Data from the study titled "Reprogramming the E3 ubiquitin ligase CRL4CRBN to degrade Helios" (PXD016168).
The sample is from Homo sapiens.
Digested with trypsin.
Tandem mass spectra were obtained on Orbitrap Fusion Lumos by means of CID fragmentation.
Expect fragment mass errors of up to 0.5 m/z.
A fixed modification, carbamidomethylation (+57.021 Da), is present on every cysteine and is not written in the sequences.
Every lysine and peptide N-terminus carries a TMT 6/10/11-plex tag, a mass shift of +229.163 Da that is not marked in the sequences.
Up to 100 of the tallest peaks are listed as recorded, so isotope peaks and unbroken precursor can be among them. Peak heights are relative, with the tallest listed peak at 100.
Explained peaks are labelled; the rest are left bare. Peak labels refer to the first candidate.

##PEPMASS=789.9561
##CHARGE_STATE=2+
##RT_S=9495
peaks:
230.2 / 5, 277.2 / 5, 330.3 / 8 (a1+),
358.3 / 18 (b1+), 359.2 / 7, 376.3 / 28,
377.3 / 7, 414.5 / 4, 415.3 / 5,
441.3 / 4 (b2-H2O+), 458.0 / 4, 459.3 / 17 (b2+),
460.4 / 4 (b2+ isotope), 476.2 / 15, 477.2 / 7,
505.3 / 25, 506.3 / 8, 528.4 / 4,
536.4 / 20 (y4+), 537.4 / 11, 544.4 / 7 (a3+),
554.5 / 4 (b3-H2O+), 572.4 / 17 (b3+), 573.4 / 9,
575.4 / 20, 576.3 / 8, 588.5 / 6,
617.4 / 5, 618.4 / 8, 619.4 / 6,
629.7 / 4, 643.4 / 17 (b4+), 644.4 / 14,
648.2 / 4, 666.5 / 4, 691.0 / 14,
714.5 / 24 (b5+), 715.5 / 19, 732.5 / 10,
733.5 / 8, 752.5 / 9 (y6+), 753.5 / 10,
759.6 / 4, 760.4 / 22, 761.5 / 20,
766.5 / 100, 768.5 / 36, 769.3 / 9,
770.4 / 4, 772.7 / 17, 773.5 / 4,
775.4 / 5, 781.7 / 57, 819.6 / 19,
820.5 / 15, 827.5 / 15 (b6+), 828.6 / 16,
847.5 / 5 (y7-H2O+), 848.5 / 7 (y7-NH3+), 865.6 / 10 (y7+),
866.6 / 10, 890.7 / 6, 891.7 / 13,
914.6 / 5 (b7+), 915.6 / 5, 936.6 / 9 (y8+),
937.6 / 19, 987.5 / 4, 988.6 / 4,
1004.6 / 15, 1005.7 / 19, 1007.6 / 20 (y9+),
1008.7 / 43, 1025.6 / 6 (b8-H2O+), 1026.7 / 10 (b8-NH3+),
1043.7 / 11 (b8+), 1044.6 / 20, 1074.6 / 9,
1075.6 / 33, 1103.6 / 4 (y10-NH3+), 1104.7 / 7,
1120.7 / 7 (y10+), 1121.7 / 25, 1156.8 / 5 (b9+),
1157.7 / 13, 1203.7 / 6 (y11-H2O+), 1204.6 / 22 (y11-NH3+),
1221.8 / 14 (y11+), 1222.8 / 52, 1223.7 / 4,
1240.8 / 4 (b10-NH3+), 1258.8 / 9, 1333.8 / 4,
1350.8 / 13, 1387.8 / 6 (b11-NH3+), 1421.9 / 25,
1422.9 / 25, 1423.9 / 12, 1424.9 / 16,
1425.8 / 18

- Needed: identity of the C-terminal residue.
  Arginine, i.e. R.

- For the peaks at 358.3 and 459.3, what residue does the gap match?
  It works out to 101.0, which fits threonine (T) (residue mass 101.0).

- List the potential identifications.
  - QTIAAISELTFR (prob. 99%)